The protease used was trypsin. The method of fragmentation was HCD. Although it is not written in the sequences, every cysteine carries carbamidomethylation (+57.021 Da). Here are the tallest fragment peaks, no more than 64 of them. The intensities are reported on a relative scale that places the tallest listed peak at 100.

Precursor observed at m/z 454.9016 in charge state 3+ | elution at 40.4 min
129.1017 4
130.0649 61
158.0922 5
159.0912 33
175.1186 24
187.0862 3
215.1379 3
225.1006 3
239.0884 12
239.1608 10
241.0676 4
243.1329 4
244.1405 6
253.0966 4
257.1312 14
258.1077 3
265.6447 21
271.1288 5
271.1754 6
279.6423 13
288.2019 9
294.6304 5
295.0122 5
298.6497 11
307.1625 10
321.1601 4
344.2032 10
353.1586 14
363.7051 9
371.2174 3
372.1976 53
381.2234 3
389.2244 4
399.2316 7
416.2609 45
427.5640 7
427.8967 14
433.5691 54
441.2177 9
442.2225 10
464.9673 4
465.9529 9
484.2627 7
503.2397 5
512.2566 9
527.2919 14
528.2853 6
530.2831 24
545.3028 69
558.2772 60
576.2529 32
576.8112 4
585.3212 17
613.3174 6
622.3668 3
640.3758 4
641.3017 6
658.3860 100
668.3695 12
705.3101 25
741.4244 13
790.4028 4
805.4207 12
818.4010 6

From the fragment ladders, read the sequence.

The precursor, m/z 454.9016 with charge state 3+, has neutral mass 1361.683 Da.

y fragments, read from the C-terminus, starting with one water and one proton (19.018):
y1 175.1186: +156.1008 = R
y2 288.2019: +113.0833 = L/I
y3 416.2609: +128.0590 = Q
y4 545.3028: +129.0419 = E
y5 658.3860: +113.0832 = L/I
y6 805.4207: +147.0347 = M(+15.99)
From the last y ion to the intact peptide (MH+): 557.27 = unidentified residues

b series from the N-terminal end, starting value H+ (1.007):
b2 244.1405: +243.1332 = a gap that may be D + K, or R + S (this step gives no order)
b3 372.1976: +128.0571 = Q
b4 558.2772: +186.0796 = W
b5 705.3101: +147.0329 = M(+15.99)
b6 818.4010: +113.0909 = L/I

Putting the steps together: {243.1332}QWM(ox)LEQLR. This is not a full sequence. I and L are not distinguished.

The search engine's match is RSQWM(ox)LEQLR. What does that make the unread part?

243.1332 Da is RS, whose residues add up to 243.133.
The whole peptide comes to 1361.687 Da, against 1361.683 measured.

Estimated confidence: 0.99
Labelled peaks: y1-NH3+ = 158.0922, imm W = 159.0912, y1+ = 175.1186, internal LE-CO = 215.1379, internal LE = 243.1329, b2+ = 244.1405, internal EQ = 258.1077, b4-NH3++ = 271.1288, y2-NH3+ = 271.1754, b4++ = 279.6423, y2+ = 288.2019, a3+ = 344.2032, b5++ = 353.1586, b3+ = 372.1976, y3-NH3+ = 399.2316, y3+ = 416.2609, precursor-CH4SO+++ = 433.5691, y4-H2O+ = 527.2919, a4+ = 530.2831, y4+ = 545.3028, b4+ = 558.2772, y5-H2O+ = 640.3758, y5+ = 658.3860, b5+ = 705.3101, y6-CH4SO+ = 741.4244, a6+ = 790.4028, y6+ = 805.4207, b6+ = 818.4010